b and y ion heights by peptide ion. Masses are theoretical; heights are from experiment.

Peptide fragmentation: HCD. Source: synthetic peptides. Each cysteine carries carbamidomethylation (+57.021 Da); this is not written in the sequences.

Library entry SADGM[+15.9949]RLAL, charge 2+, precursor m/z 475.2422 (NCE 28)
132.102   24 <y1>
159.076   58 <b2>
203.139   15 <y2>
274.103   13 <b3>
317.634   4 <b6(2+)>
338.694   1 <y6(2+)>
374.176   6 <b7(2+)>
396.208   6 <y7(2+)>
409.695   6 <b8(2+)>
431.726   4 <y8(2+)>
472.324   7 <y4>
619.360   7 <y5>
634.261   8 <b6>
676.381   40 <y6>
747.345   14 <b7>
791.408   100 <y7>
818.383   15 <b8>
862.445   4 <y8>

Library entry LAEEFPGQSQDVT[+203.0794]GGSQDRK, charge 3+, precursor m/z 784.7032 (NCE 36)
147.113   2 <y1>
185.128   100 <b2>
303.214   61 <y2>
314.171   61 <b3>
374.191   2 <y7(2+)>
418.241   6 <y3>
443.214   61 <b4>
546.299   9 <y4>
590.282   12 <b5>
633.331   14 <y5>
687.335   2 <b6>
690.353   20 <y6>
747.374   65 <y7>
872.415   3 <b8>
881.914   6 <y15(2+)>
1051.501   6 <y8>
1150.570   5 <y9>

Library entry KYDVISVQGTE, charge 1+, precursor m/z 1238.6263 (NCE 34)
148.060   4 <y1>
249.108   4 <y2>
292.166   15 <b2>
407.193   56 <b3>
434.188   25 <y4>
506.261   73 <b4>
533.257   5 <y5>
619.345   100 <b5>
620.289   6 <y6>
706.377   59 <b6>
733.373   7 <y7>
805.445   74 <b7>
933.504   38 <b8>
990.525   9 <b9>
1091.573   12 <b10>

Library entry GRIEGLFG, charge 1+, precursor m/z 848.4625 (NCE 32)
214.130   23 <b2>
223.108   27 <y2>
327.214   12 <b3>
456.257   100 <b4>
513.278   17 <b5>
522.256   10 <y5>
626.362   26 <b6>
773.430   28 <b7>
791.441   19 <y7>

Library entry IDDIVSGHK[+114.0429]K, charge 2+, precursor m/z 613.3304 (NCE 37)
147.113   6 <y1>
229.118   26 <b2>
335.685   3 <y5(2+)>
344.145   100 <b3>
385.219   5 <y6(2+)>
389.251   36 <y2>
419.209   1 <b8(2+)>
441.761   2 <y7(2+)>
457.229   4 <b4>
499.275   2 <y8(2+)>
526.310   20 <y3>
556.788   4 <y9(2+)>
583.331   21 <y4>
670.363   68 <y5>
769.432   56 <y6>
882.516   10 <y7>
997.543   15 <y8>
1079.548   1 <b9>
1112.569   17 <y9>